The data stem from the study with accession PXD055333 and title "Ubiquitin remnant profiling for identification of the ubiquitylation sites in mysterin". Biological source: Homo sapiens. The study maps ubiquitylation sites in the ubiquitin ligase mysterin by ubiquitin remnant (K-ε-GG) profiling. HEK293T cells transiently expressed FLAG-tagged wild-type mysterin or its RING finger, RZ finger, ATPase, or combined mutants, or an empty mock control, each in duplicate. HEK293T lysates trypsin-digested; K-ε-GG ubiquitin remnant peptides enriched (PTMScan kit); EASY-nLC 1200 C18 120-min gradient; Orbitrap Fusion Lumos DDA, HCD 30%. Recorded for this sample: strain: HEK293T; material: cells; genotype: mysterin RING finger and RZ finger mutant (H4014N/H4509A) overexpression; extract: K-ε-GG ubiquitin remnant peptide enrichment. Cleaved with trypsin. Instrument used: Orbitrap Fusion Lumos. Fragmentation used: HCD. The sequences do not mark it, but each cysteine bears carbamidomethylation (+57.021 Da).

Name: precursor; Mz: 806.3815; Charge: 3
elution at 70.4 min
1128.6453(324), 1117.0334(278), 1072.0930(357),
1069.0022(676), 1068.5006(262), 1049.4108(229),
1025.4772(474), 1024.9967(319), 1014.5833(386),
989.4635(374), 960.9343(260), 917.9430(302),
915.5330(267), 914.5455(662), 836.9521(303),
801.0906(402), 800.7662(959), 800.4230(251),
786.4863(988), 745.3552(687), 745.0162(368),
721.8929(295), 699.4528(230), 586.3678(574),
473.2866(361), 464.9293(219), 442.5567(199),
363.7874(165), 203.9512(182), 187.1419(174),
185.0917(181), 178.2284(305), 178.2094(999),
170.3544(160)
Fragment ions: 185.0917: b2+, 745.0162: y19+++, 745.3552: y19+++ isotope, 989.4635: y16++, 1024.9967: y17++, 1068.5006: y18++, 1117.0334: y19++
Interpretation: (+42.01)-AAPSAGSWSTFQHK(+114.04)ELMAADR
Estimated confidence: possible
Neutral mass: 2416.123 Da